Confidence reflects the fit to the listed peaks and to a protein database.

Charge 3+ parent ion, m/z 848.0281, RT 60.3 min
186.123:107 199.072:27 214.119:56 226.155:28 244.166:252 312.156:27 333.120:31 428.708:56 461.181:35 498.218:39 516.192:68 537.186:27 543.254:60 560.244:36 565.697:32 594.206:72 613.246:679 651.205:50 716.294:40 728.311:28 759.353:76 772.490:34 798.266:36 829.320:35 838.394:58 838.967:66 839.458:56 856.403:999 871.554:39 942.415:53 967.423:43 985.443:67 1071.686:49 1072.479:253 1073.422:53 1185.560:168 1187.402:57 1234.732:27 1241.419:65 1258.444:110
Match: NVDNGC(triox)FQM(ox)GGAVLSEPPTSDDPK
Reliability: 35%
Peak labels:
y8+ 856.403
int PPTSDD 613.246
y10+ 1072.479
y2+ 244.166
y11+ 1185.560
b12+ 1258.444
a2+ 186.123
y7+ 759.353
int PTSDD 516.192
y9+ 985.443
b12-NH3+ 1241.419
y8-H2O+ 838.394
b11+ 1187.402
b2+ 214.119
y8++ 428.708
b6+ 651.205
int PPTSD 498.218
b7+ 798.266
int QM(ox)G 333.120
y2-H2O+ 226.155

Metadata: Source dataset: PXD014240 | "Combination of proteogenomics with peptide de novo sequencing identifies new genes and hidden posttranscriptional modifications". The sample was sourced from Sordaria macrospora. Sample details: strain: R19027 (wild type); genotype: wild type; genome: PRJNA391581; material: mycelium; time: 7 days; medium: BMM liquid medium; method: trypsin digestion, pH 8. Protein digestion was performed with trypsin.